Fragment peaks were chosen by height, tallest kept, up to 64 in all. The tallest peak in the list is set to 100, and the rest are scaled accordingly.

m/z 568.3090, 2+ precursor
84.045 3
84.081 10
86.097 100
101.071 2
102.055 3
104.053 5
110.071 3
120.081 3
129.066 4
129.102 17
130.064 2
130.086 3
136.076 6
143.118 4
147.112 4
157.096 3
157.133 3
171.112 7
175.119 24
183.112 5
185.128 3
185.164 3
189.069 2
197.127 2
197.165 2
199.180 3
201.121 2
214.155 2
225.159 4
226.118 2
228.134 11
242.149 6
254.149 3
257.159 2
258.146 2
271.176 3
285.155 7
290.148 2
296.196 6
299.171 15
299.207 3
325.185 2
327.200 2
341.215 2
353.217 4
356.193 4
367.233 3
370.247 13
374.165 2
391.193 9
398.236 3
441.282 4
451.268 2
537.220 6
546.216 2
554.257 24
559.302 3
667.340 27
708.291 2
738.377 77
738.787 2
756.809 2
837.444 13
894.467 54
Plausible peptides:
* AGIGVALYTDR	secure, 99%
Precursor error: +0.1 ppm | Share of listed intensity explained: 79% | Bond coverage: 9 of 10 | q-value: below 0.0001 | Protein: endopeptidase La (BATR1942_05310, A0ABM5LW87)
Matched peaks: [(86.097, "L/I immonium"), (101.071, "a(2)"), (129.066, "b(2)"), (129.102, "internal-GV-CO"), (136.076, "Y immonium"), (143.118, "internal-GI-CO"), (157.096, "internal-GV"), (157.133, "internal-AL-CO"), (171.112, "internal-GI"), (175.119, "y(1)"), (185.128, "internal-AL"), (214.155, "a(3)"), (228.134, "internal-GIG"), (242.149, "b(3)"), (271.176, "a(4)"), (290.148, "y(2)"), (299.171, "b(4)"), (327.200, "internal-GIGV"), (341.215, "internal-IGVA"), (370.247, "a(5)"), (374.165, "y(3)-NH3"), (391.193, "y(3)"), (398.236, "b(5)"), (451.268, "b(6)-H2O"), (554.257, "y(4)"), (559.302, "prec-H2O^2+"), (667.340, "y(5)"), (738.377, "y(6)"), (837.444, "y(7)"), (894.467, "y(8)")]

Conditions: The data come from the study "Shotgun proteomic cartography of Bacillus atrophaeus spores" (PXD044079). The specimen is from Bacillus atrophaeus ATCC 9372. Sample details: strain: ATCC 9372; material: spores; extract: SDS-PAGE single band, trypsin digest. Digested with trypsin. Run on Q Exactive HF.